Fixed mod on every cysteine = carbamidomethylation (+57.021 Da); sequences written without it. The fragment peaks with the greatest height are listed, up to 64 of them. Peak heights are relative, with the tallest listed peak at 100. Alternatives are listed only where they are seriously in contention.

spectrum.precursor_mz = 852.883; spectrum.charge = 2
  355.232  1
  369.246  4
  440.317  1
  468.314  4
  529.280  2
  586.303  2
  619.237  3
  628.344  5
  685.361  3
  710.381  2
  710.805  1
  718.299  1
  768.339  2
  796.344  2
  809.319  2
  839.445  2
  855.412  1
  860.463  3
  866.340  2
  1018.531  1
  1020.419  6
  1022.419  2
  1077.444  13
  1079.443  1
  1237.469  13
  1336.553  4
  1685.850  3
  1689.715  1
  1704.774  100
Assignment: IGVVVCGPGGMCDEVR [near certain, 99%]
Mods: only the fixed ones; Intensity explained: 89%; Backbone bonds with an ion: 8 of 15; Protein: FAD-binding FR-type domain-containing protein (PDIGIT_LOCUS5382, A0A9W4XKY4); Location: 655-670; Neutral mass: 1703.751 Da; Order not shown by the fragments: G2-V3, P8-G9, M11-R16
Assigned peaks: 809.319: y6+ | 866.340: y7+ | 1020.419: y9+ | 1077.444: y10+ | 1237.469: y11+ | 619.237: y11++ | 1336.553: y12+ | 718.299: y13++ | 796.344: y15++ | 369.246: b4+ | 468.314: b5+ | 628.344: b6+ | 685.361: b7+ | 839.445: b9+ | 440.317: a5+ | 1704.774: precursor+ | 355.232: internal-GVVV

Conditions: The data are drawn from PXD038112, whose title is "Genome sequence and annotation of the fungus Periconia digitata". Organism of origin: Periconia digitata. Conditions of this sample: strain: Y3 (CNCM I-4278); material: mycelium. For digestion, trypsin was used. Instrument used: timsTOF Pro.